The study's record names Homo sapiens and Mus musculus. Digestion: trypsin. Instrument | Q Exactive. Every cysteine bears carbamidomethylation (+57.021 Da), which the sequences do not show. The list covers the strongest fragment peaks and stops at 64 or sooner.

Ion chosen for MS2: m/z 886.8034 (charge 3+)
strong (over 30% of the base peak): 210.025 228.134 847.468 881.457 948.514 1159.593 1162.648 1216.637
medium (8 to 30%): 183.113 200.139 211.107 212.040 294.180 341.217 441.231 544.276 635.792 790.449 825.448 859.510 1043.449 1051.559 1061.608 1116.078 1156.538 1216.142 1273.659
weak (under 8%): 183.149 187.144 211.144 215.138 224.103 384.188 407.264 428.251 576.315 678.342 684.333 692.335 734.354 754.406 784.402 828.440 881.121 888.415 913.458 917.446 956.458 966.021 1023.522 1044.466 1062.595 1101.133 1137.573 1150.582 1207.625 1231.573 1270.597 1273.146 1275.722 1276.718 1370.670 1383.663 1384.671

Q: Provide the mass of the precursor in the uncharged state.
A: With 1.00728 as the proton mass, (m/z − 1.00728) × 3 = 2657.388 Da.

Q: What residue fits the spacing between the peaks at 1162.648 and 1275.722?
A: A residue mass of 113.084, that of leucine or isoleucine (L/I), matches the observed gap of 113.074.

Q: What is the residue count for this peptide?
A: Number of residues: 24.

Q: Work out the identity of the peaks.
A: 294.180 (y2) | 407.264 (y3) | 790.449 (y7) | 847.468 (y8) | 948.514 (y9) | 1061.608 (y10) | 1162.648 (y11) | 1275.722 (y12) | 966.021 (y17²⁺) | 1051.559 (y19²⁺) | 1116.078 (y20²⁺) | 1159.593 (y21²⁺) | 1216.142 (y22²⁺) | 1273.146 (y23²⁺) | 228.134 (b2) | 341.217 (b3) | 428.251 (b4) | 1270.597 (b11) | 635.792 (b11²⁺) | 1383.663 (b12) | 692.335 (b12²⁺) | 1150.582 (y21-H2O²⁺) | 1207.625 (y22-NH3²⁺) | 211.107 (b2-NH3) | 200.139 (a2) | 881.121 (parent-NH3³⁺) | 187.144 (int. IT-CO) | 215.138 (int. IT) | 384.188 (int. PTNA) | 1216.637 (y22²⁺ isotope) | 1273.659 (y23²⁺ isotope) | 1276.718 (y12 isotope) | 1384.671 (b12 isotope)

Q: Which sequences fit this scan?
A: INISEGNCPERIITLTGPTNAIFK 98%

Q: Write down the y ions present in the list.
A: y2, y3, y7, y8, y9, y10, y11, y12, y17, y19, y20, y21, y22 and y23.